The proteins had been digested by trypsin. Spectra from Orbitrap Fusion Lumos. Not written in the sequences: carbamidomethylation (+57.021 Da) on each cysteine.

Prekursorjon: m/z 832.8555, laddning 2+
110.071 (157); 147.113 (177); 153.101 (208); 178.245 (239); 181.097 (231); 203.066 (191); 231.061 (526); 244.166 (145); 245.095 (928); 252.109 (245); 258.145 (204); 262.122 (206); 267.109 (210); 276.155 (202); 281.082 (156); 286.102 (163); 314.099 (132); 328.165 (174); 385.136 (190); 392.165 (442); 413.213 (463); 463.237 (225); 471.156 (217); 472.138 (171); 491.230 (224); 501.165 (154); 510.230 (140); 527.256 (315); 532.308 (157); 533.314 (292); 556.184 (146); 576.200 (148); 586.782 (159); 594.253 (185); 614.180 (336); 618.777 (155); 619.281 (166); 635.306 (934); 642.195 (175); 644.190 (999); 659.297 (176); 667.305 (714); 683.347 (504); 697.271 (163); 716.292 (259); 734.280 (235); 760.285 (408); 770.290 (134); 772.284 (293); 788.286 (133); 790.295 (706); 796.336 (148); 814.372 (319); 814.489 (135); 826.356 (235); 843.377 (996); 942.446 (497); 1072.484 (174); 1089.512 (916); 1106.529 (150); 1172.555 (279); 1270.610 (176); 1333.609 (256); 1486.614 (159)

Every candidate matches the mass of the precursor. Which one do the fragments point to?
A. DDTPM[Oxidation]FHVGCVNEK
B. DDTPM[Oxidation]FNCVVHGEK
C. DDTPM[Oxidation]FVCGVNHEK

C fits best. Totals of matched b and y ions: 9 for A, 9 for B and 13 for C.

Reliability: 99%
Identified fragments: y1 at 147.113, y2 at 276.155, y3 at 413.213, y4 at 527.256, y6 at 683.347, y7 at 843.377, y8 at 942.446, y9 at 1089.512, y10²⁺ at 618.777, y11 at 1333.609, y11²⁺ at 667.305, b2 at 231.061, b5 at 576.200, y2-H2O at 258.145, y4-NH3 at 510.230, y7-NH3 at 826.356, y9-NH3 at 1072.484, y10-CH4SO at 1172.555, y10-CH4SO²⁺ at 586.782, y11-CH4SO²⁺ at 635.306, b3-H2O at 314.099, a2 at 203.066, int PM[Oxidation]F at 392.165, int PM[Oxidation]FV at 491.230, imm H at 110.071, y10²⁺ iso1 at 619.281